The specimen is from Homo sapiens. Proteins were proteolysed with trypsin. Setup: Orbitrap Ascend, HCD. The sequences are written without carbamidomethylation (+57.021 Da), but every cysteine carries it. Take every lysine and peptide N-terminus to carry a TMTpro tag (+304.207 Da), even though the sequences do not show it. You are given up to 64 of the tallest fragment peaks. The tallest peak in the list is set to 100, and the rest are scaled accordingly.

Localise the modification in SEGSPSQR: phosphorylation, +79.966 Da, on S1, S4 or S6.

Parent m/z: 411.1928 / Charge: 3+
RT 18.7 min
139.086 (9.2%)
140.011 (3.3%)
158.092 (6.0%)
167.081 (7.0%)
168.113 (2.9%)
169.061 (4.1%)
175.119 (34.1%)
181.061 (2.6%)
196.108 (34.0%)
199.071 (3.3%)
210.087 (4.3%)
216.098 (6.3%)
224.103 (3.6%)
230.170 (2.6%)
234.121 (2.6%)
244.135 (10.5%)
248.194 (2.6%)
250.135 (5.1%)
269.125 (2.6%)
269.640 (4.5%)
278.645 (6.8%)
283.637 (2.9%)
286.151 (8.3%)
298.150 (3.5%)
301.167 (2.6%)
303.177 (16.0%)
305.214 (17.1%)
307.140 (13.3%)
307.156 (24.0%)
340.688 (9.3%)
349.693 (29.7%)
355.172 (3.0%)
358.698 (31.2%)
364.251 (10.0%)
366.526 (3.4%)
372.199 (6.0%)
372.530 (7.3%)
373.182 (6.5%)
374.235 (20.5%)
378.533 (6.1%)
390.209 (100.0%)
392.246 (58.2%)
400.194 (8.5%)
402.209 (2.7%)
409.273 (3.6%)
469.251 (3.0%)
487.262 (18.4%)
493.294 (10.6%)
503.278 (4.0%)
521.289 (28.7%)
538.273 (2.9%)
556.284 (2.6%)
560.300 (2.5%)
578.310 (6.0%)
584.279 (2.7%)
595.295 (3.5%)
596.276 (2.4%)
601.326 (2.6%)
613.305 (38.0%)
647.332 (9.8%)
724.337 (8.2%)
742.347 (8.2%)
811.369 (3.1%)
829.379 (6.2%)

Compatible with y4(2+) at 244.135, y3 at 390.209 and y4 at 487.262: S4. Not compatible: S6. The fragment evidence, b1 at 392.246, b2 at 521.289 and b3 at 578.310, agrees with S4 but not with S1. S4 bears the modification, and the peptide is SEGS[Phospho]PSQR.

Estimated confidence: 99%
Annotated peaks:
158.092	y1-NH3
175.119	y1
216.098	int. SQ
244.135	y4(2+)
278.645	y5-H3PO4(2+)
286.151	y2-NH3
303.177	y2
305.214	intact tag
307.156	y6-H3PO4(2+)
364.251	a1
372.199	y3-H2O
373.182	y3-NH3
378.533	p-H3PO4(3+)
390.209	y3
392.246	b1
469.251	y4-H2O
487.262	y4
493.294	a2
503.278	b2-H2O
521.289	b2
556.284	y5-H3PO4
560.300	b3-H2O
578.310	b3
613.305	y6-H3PO4
647.332	b4-H3PO4
742.347	y7-H3PO4